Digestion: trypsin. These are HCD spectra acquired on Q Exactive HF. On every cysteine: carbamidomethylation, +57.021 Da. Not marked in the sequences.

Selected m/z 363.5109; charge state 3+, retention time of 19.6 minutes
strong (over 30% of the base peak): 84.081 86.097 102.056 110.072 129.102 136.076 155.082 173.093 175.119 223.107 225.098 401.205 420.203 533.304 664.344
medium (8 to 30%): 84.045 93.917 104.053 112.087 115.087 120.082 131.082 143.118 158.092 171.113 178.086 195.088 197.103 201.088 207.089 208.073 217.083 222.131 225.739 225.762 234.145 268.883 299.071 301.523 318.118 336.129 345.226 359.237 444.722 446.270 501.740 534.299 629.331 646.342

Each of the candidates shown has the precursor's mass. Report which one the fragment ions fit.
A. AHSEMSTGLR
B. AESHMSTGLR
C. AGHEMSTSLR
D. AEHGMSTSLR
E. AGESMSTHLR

Answer: B (AESHMSTGLR). Ion types: b and y; matched: 5 for A, 8 for B, 1 for C, 3 for D and 1 for E.

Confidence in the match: 99%
Labelled peaks: immonium E-H2O 84.045, immonium L/I 86.097, immonium E 102.056, immonium M 104.053, immonium H 110.072, immonium R-NH3 112.087, internal GL-CO 143.118, y1-NH3 158.092, internal GL 171.113, a2 173.093, y1 175.119, internal SH-CO 197.103, b2 201.088, internal SH-H2O 207.089, internal ES 217.083, internal SH 225.098, y3 345.226, y7(2+) 401.205, y8(2+) 444.722, y4 446.270, y5 533.304, y6 664.344